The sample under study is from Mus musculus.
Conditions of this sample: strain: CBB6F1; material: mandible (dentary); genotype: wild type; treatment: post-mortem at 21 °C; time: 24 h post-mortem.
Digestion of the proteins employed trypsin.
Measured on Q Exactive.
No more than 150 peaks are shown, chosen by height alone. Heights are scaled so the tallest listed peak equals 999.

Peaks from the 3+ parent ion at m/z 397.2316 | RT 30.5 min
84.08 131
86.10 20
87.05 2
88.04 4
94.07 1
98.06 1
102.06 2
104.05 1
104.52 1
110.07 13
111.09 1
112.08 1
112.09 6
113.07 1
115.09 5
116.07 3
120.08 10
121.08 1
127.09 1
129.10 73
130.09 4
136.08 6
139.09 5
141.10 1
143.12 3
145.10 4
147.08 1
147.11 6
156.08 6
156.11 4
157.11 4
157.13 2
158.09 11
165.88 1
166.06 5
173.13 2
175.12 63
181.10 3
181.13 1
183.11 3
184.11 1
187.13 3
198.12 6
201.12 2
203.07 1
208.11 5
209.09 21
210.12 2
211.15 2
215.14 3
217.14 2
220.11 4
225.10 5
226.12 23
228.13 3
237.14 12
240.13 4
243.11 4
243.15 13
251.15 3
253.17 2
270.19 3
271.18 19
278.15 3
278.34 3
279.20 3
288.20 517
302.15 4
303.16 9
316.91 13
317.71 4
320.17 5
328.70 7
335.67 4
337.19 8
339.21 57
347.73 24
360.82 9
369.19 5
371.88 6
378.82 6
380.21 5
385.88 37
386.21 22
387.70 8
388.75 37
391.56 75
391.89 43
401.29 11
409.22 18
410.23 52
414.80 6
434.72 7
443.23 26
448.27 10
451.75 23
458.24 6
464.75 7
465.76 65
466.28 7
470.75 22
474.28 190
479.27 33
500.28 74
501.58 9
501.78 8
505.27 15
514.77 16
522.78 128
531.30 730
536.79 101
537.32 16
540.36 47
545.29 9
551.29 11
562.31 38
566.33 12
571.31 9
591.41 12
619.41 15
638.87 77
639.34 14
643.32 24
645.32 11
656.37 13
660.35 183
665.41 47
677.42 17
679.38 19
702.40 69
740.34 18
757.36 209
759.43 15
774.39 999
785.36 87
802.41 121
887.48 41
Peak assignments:
- y1+ +R, 175.12
- y2+ +L, 288.20
- y4+ +PD, 500.28
- y5++ +R, 328.70
- y6++ +Y, 410.23
- y7++ +K, 474.28
- y8++ +N, 531.30
- b2+ +KN, 243.15
- b7++, 451.75
- y1-H2O+, 157.11
- y1-NH3+, 158.09
- y2-H2O+, 270.19
- y2-NH3+, 271.18
- y7-NH3++, 465.76
- y8-NH3++, 522.78
- b2-NH3+, 226.12
- b2-H2O++, 113.07
- b7-NH3++, 443.23
- precursor-NH3+++, 391.56
- int(YR), 320.17
- int(RPD), 369.19
- int(KYR), 448.27
- immonium K-NH3, 84.08
- immonium L/I, 86.10
- immonium N, 87.05
- immonium R-NH3, 112.09
- immonium Y, 136.08
- precursor-NH3+++ isotope, 391.89
Sequence: KNKYRPDLR
Confidence in the match: confident, 99%
Modifications: none | Calculated mass: 1188.6727 Da | Mass error: +0.2 ppm | Matched intensity: 44% | Bonds covered: 7 of 8 | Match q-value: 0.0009 | Protein's organism: Mus musculus | Neutral mass: 1188.673 Da | Order taken from the database: P6-D7